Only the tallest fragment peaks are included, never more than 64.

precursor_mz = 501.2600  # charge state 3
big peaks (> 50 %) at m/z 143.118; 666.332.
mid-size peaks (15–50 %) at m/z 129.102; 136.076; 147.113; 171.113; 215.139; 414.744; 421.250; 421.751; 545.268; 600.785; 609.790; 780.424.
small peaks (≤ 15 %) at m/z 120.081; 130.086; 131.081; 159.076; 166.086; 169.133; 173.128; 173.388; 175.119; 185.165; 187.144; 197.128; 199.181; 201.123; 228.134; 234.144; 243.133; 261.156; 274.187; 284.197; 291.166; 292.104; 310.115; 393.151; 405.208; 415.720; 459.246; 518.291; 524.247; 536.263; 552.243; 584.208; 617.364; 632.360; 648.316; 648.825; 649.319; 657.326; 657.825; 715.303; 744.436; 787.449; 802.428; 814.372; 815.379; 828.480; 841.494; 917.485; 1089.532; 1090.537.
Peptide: AVLEGDHYVLNGSK [99%]
Elemental formula: C66H104N18O22; Theoretical neutral mass: 1500.7573 Da; Precursor error: +0.6 ppm; Cleavages seen: 11 of 13; Order taken from the database: A1-V2, G5-D6
What each peak is:
y1-H2O 129.102
y1-NH3 130.086
immonium Y 136.076
a2 143.118
y1 147.113
b2 171.113
int LE-CO 215.139
int LN 228.134
y2 234.144
int LE 243.133
b3 284.197
y3 291.166
int GDH 310.115
y4 405.208
y8^2 459.246
y5 518.291
y10-H2O^2 536.263
y10^2 545.268
y11-H2O^2 600.785
y11^2 609.790
y6 617.364
y12-H2O^2 657.326
y12-NH3^2 657.825
y12^2 666.332
y7 780.424
y8 917.485
y10 1089.532

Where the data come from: Label-free metaproteomics of stool microbes from healthy volunteers and ulcerative colitis patients, run in parallel with 16S rRNA sequencing, to find proteins differing between the groups. A subset of samples was also enriched with a biotinylated fluorophosphonate probe to profile active serine hydrolases. Sample details: organism: human gut microbiota; material: fecal microbes (stool). The proteins were cleaved with trypsin. The instrument in this experiment was Orbitrap Fusion; ions were fragmented by HCD.